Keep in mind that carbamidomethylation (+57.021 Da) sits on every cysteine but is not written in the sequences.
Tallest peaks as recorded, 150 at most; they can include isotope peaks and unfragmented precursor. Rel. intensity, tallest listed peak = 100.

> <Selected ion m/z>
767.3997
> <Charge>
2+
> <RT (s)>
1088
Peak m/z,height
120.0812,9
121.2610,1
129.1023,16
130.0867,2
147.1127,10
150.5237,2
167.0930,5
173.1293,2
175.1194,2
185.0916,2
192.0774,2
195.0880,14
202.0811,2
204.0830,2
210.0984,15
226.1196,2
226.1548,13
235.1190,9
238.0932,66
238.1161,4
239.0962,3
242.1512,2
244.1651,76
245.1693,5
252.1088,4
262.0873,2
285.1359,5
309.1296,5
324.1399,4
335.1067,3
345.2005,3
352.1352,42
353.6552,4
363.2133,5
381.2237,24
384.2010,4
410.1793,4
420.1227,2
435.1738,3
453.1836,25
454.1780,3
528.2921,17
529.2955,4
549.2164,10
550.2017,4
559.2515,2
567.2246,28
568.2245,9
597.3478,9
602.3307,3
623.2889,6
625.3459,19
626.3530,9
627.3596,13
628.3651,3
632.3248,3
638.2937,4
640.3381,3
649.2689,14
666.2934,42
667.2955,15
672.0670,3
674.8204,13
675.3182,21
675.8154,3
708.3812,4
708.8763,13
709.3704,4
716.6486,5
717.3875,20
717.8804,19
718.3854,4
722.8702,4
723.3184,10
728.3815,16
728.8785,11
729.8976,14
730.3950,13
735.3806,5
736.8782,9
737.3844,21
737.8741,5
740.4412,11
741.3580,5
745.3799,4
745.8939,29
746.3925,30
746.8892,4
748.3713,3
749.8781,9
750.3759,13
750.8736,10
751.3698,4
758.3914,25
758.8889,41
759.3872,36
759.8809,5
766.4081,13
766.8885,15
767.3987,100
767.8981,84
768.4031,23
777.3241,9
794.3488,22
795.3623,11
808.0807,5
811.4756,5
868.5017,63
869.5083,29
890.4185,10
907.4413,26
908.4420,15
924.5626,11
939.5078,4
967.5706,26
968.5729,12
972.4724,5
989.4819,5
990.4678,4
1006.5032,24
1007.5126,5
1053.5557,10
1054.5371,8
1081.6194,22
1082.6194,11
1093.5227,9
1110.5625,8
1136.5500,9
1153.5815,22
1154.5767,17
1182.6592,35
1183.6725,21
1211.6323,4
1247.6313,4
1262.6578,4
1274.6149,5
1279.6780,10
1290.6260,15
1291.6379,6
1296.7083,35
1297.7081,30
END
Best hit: (carb)-GHNTNVGAIVFHPK
Certainty: firm
Modified residues: carbamylation on the N-terminus
Elemental formula: C68H104N22O19
Precursor mass error: +0.0 ppm
Matched intensity: 72%
Bonds covered: 13 of 13
Protein: U4/U6 small nuclear ribonucleoprotein Prp4 (PRPF4, O43172)
Position in protein: 271-284
Species: Homo sapiens
Neutral mass: 1532.785 Da
Order not fixed by the main ion series: none
Annotation:
767.3987 → parent++
767.8981 → parent++ isotope
244.1651 → y2
238.0932 → b2
868.5017 → y8
352.1352 → b3
666.2934 → b6
758.8889 → parent-NH3++
759.3872 → parent-NH3++ isotope
1296.7083 → y12
1182.6592 → y11
1297.7081 → y12 isotope
869.5083 → y8 isotope
567.2246 → b5
967.5706 → y9
907.4413 → b9
453.1836 → b4
758.3914 → parent-H2O++
1006.5032 → b10
381.2237 → y3
768.4031 → parent++ 2nd isotope
794.3488 → b8
1081.6194 → y10
1153.5815 → b11
1183.6725 → y11 isotope
717.3875 → y13++
1154.5767 → b11 isotope
528.2921 → y4
129.1023 → y1-H2O
210.0984 → a2
667.2955 → b6 isotope
908.4420 → b9 isotope
1290.6260 → b12
649.2689 → b6-NH3
627.3596 → y5
226.1548 → y2-H2O
708.8763 → y13-NH3++
968.5729 → y9 isotope
740.4412 → y6
1082.6194 → y10 isotope
549.2164 → b5-H2O
890.4185 → b9-NH3
147.1127 → y1
723.3184 → b7
1279.6780 → y12-NH3
1136.5500 → b11-NH3
777.3241 → b8-NH3
568.2245 → b5 isotope
235.1190 → int. HP
120.0812 → imm. F
1291.6379 → b12 isotope
811.4756 → y7
1007.5126 → b10 isotope
989.4819 → b10-NH3
285.1359 → int. FH
245.1693 → y2 isotope
363.2133 → y3-H2O
550.2017 → b5-NH3
708.3812 → y13-H2O++
252.1088 → int. HN
324.1399 → a3
384.2010 → int. VFH
529.2955 → y4 isotope
239.0962 → b2 isotope
628.3651 → y5 isotope
640.3381 → y12-NH3++
435.1738 → b4-H2O
335.1067 → b3-NH3
242.1512 → int. GAI
130.0867 → y1-NH3

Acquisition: Organism: Homo sapiens. Experimental condition: run type: fraction series; strain: HEK293; material: cells; fraction: 18. Protein digestion was performed with trypsin. Fragmentation technique: HCD.